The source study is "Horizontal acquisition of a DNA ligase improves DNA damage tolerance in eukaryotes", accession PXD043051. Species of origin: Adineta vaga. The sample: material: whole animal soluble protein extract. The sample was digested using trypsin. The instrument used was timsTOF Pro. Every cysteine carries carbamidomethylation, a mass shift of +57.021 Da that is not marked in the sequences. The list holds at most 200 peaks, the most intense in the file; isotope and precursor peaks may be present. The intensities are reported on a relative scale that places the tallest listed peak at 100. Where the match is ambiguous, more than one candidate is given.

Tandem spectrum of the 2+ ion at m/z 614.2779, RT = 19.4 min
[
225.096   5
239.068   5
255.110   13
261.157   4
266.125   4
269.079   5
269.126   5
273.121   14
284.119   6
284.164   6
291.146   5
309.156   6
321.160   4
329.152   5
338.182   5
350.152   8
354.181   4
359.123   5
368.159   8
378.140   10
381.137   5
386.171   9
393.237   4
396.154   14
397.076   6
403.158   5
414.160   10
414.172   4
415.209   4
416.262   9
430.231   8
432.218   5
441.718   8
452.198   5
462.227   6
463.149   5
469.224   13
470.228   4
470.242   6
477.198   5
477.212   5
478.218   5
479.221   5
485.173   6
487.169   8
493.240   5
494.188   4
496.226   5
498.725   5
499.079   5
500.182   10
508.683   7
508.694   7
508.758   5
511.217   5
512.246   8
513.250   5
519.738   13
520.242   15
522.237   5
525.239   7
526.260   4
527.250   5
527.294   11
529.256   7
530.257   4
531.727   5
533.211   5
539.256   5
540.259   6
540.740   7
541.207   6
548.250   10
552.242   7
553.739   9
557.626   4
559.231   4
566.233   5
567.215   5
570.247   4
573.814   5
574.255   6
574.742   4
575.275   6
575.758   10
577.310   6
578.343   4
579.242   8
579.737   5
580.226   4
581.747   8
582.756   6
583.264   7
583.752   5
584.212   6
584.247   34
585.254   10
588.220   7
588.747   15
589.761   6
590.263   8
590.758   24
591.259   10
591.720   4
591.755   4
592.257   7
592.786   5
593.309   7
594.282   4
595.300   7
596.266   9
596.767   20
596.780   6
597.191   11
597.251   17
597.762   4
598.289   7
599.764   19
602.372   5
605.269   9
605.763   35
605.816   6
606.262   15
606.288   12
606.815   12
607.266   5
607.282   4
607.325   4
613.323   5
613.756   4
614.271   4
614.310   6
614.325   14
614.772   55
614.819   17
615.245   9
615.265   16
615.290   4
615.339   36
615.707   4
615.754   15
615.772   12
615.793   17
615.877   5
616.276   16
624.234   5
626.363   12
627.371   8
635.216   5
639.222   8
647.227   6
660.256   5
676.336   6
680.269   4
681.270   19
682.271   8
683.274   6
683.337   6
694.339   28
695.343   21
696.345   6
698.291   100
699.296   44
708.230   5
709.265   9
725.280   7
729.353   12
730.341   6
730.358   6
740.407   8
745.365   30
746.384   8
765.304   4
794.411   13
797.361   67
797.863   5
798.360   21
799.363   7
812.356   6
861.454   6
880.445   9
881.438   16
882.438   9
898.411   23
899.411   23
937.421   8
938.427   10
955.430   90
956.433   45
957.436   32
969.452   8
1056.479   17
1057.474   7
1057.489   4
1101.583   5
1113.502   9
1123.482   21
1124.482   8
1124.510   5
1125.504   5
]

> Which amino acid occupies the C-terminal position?
Arginine [R].

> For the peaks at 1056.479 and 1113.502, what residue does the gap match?
Subtraction gives 57.023, which matches the residue mass of glycine (G) (57.021).

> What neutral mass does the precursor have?
Multiplying (m/z − 1.00728) by 2 gives a neutral mass of 1226.541 Da.

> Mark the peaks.
338.182 [y2+ +YR], 469.224 [y3+ +M], 584.247 [y4+ +D], 698.291 [y5+ +N], 797.361 [y6+ +V], 898.411 [y7+ +T], 955.430 [y8+ +G], 478.218 [y8++], 1056.479 [y9+ +T], 1113.502 [y10+ +G], 273.121 [b3+ +NGT], 321.160 [y2-NH3+], 452.198 [y3-NH3+], 566.233 [y4-H2O+], 567.215 [y4-NH3+], 681.270 [y5-NH3+], 937.421 [y8-H2O+], 519.738 [y9-H2O++], 548.250 [y10-H2O++], 255.110 [b3-H2O+], 414.160 [b5-NH3+], 512.246 [b6-H2O+], 605.269 [prec-H2O++], 605.763 [prec-NH3++], 614.271 [prec++], 470.228 [y3+ isotope], 513.250 [b6-H2O+ isotope], 520.242 [y9-H2O++ isotope], 585.254 [y4+ isotope], 606.262 [prec-NH3++ isotope], 682.271 [y5-NH3+ isotope], 683.274 [y5-NH3+ 2nd isotope], 699.296 [y5+ isotope], 798.360 [y6+ isotope], 799.363 [y6+ 2nd isotope], 899.411 [y7+ isotope], 956.433 [y8+ isotope], 957.436 [y8+ 2nd isotope], 1057.474 [y9+ isotope], 1057.489 [y9+ isotope]

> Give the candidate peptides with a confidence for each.
1. NGTGTVNDMYR | almost certain, 99%